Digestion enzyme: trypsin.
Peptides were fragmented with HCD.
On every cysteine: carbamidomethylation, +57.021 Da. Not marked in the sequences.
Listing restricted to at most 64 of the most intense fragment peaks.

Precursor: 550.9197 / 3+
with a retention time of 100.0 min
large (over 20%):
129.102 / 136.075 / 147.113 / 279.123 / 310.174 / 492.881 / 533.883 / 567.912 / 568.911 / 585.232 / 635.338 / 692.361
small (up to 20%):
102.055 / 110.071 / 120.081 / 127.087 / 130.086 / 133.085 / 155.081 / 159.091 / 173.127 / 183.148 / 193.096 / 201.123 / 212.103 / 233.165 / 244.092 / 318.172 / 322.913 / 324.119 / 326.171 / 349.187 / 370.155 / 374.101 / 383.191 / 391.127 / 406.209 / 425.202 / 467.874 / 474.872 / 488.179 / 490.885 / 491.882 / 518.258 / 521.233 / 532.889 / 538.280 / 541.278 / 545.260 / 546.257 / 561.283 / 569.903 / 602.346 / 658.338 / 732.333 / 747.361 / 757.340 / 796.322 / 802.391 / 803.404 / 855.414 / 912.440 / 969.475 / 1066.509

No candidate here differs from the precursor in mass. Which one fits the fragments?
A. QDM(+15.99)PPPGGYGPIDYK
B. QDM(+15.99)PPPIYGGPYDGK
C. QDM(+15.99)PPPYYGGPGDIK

Result: A, QDM(+15.99)PPPGGYGPIDYK. The counts of b and y ions that match are 16 for A, 7 for B and 7 for C.

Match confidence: 99%
Ion assignments:
* 129.10 = y(1)-18
* 130.09 = y(1)-17
* 136.08 = imm Y
* 147.11 = y(1)
* 212.10 = int PGG
* 244.09 = b(2)
* 310.17 = y(2)
* 318.17 = y(5)^2+
* 326.17 = int PID
* 349.19 = int PPPG
* 374.10 = b(3)-17
* 383.19 = int GPID
* 391.13 = b(3)
* 406.21 = int PPPGG
* 425.20 = y(3)
* 488.18 = b(4)
* 521.23 = b(5)-64
* 538.28 = y(4)
* 585.23 = b(5)
* 635.34 = y(5)
* 692.36 = y(6)
* 732.33 = b(8)-64
* 796.32 = b(8)
* 855.41 = y(7)
* 912.44 = y(8)
* 969.48 = y(9)
* 1066.51 = y(10)